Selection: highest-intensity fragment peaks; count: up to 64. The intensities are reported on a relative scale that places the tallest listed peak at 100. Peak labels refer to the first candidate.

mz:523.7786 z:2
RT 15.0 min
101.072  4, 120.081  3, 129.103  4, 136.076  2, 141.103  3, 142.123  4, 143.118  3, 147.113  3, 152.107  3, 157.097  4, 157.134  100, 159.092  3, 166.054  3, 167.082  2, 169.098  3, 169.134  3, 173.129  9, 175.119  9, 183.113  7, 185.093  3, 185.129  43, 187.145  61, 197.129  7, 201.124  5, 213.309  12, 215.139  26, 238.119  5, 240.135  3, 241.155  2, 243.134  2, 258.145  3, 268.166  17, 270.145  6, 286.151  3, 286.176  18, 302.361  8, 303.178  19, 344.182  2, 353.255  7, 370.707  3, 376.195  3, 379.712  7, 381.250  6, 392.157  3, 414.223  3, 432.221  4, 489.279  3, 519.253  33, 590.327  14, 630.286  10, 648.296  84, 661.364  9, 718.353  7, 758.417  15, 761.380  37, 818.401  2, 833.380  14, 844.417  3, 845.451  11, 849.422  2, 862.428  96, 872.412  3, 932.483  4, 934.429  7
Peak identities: imm(Q) = 101.072; a2 = 157.134; y1 = 175.119; b2 = 185.129; internal IT-CO = 187.145; internal IT-H2O = 197.129; internal IT = 215.139; internal IE = 243.134; b3-H2O = 268.166; y2-NH3 = 286.151; b3 = 286.176; y2 = 303.178; internal TIE = 344.182; b4-H2O = 381.250; y3 = 432.221; y4 = 519.253; y5-H2O = 630.286; y5 = 648.296; y6 = 761.380; y7-H2O = 844.417; y7 = 862.428
Likeliest peptide: AITIESEQR
Reliability: 99%
Formula: C43H75N13O17
Monoisotopic mass: 1045.5404 Da
Matched intensity: 72%
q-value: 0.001
From protein: NADH-quinone oxidoreductase subunit I (nuoI, Q5ZRU6)
Protein positions: 81-89
Measured neutral mass: 1045.543 Da
Order not fixed by the main ion series: A1-I2

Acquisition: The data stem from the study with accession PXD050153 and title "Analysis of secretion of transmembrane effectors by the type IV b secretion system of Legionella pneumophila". The origin of the sample is Legionella pneumophila. Protease for the digest: trypsin. Instrument: Q Exactive; fragmentation: HCD.